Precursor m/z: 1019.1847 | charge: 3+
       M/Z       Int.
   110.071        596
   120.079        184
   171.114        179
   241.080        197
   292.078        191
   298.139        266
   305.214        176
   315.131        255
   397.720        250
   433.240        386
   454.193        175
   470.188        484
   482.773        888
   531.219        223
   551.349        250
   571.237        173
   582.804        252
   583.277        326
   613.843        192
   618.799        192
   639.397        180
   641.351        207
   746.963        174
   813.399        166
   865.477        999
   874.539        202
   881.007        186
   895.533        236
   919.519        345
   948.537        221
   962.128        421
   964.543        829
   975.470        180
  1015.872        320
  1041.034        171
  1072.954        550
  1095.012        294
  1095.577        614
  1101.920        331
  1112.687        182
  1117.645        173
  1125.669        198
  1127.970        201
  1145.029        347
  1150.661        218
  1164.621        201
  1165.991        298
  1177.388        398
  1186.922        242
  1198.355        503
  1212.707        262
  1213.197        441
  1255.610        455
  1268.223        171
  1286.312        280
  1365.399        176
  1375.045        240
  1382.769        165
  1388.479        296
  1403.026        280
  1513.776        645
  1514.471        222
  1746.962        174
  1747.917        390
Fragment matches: 975.470 y10 | 551.349 b2 | 865.477 b5 | 964.543 b6 | 1095.577 b7 | 1255.610 b8 | 120.079 F immonium | 305.214 whole tag
Peptide candidates:
* (tmtpro)-FVNEAVMC(cam)LQEGILATPAEGDIGAVF (prob. 60%)

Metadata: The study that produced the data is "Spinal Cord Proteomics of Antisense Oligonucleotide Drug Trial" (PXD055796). In terms of species, the sample is from Homo sapiens. Recorded for this sample: run type: fraction series; material: spinal cord tissue; extract: high-pH reversed-phase peptide fraction; fraction: 86. The proteins underwent trypsin digestion. Which instrument and fragmentation? Orbitrap Astral and HCD.